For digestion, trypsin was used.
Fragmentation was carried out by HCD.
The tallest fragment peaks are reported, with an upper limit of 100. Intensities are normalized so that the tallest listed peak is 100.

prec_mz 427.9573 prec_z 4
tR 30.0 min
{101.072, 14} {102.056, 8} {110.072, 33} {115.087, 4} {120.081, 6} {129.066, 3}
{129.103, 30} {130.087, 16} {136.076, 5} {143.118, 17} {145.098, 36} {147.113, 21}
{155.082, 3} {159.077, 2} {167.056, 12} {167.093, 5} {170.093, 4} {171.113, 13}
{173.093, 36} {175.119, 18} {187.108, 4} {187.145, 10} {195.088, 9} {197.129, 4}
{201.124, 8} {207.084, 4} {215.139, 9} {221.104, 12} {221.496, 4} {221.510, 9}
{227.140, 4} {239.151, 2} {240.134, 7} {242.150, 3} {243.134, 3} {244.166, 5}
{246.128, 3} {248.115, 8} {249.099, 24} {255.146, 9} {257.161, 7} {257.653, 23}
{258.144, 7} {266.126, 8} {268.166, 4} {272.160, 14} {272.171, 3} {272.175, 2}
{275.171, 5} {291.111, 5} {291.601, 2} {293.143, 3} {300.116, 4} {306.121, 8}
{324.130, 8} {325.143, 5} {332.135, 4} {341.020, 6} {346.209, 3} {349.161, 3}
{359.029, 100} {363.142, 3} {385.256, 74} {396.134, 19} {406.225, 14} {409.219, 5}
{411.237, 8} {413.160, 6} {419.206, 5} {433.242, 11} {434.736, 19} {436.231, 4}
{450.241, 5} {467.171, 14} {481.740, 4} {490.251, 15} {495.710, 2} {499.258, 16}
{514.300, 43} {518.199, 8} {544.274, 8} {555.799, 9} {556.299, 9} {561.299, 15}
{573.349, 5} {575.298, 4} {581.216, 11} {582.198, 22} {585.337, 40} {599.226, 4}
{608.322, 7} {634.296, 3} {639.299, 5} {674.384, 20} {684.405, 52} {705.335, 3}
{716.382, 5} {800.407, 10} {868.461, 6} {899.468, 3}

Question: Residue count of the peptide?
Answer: A total of 15 residues.

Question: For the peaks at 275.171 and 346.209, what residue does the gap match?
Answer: The spacing comes out at 71.038. That corresponds to alanine (A), residue mass 71.037.

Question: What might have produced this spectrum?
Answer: QHM[Oxidation]ADLEGHLQSAQK
Estimated confidence: almost certain, 99%

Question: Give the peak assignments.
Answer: [(101.072, "a_1"), (102.056, "immonium E"), (110.072, "immonium H"), (129.103, "y_1-H2O"), (130.087, "y_1-NH3"), (147.113, "y_1"), (207.084, "b_3++"), (248.115, "b_2-H2O"), (249.099, "b_2-NH3"), (257.161, "y_2-H2O"), (258.144, "y_2-NH3"), (266.126, "b_2"), (275.171, "y_2"), (291.111, "b_5-H2O++"), (291.601, "b_5-NH3++"), (300.116, "b_5++"), (306.121, "EGH-H2O internal"), (324.130, "EGH internal"), (346.209, "y_3"), (349.161, "b_3-CH4SO"), (396.134, "b_3-NH3"), (406.225, "y_7++"), (413.160, "b_3"), (433.242, "y_4"), (434.736, "y_8++"), (436.231, "GHLQ internal"), (467.171, "b_4-NH3"), (490.251, "y_9-H2O++"), (499.258, "y_9++"), (544.274, "y_5-NH3"), (555.799, "y_10++"), (556.299, "y_10++ isotope"), (561.299, "y_5"), (581.216, "b_5-H2O"), (582.198, "b_5-NH3"), (599.226, "b_5"), (674.384, "y_6"), (868.461, "y_8")]
Probable co-eluting peptide: TAVAPIER (2+), giving b_2 173.093, y_1 175.119, b_3 272.160, y_4 514.300, y_5 585.337, y_6 684.405